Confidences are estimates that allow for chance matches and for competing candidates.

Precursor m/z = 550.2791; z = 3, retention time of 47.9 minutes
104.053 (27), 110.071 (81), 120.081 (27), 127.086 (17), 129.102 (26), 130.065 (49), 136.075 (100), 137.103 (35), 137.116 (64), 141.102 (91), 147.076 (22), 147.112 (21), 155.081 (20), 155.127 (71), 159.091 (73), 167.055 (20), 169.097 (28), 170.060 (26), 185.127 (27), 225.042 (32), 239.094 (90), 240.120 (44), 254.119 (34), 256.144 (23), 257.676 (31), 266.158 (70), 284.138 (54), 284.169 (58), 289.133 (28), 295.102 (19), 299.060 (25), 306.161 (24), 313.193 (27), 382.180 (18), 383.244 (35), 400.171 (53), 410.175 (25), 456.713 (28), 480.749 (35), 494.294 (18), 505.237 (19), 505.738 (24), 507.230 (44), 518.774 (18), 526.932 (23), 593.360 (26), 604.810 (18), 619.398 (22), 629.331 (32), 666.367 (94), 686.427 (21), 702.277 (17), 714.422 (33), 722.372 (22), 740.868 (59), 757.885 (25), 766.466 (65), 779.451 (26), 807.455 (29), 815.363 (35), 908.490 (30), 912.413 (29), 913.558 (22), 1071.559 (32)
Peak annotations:
* 110.071 = immonium H
* 136.075 = immonium Y
* 137.116 = y1-18
* 141.102 = a2
* 155.127 = y1
* 159.091 = immonium W
* 169.097 = b2
* 266.158 = y2-18
* 284.169 = y2
* 507.230 = int PGSAGH
* 604.810 = y9^2
* 666.367 = y5
* 740.868 = y13^2
* 779.451 = y6
* 908.490 = y7
* 1071.559 = y8
Putative peptide: APGSAGHYELPWVEK[Label:13C(6)15N(2)] [firm, 99%]
Mods: a heavy SILAC label on K15
Theoretical neutral mass: 1647.8137 Da
Mass error: +1.1 ppm
Share of listed intensity explained: 40%
Bond coverage: 8 of 14
Source protein: Replication factor C subunit 2 (RFC2, P35250)
Protein positions: 27-41
Neutral mass: 1647.815 Da

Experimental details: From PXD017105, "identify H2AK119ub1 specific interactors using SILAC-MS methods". The sample analysed here came from Homo sapiens. Sample conditions: strain: HEK293T; material: nuclear extract pull-down; extract: mononucleosome pull-down, in-gel digest; bait: H2AK119ub1 mononucleosome and unmodified H2A mononucleosome mixed. The proteins were cleaved with trypsin. These are HCD spectra acquired on Q Exactive.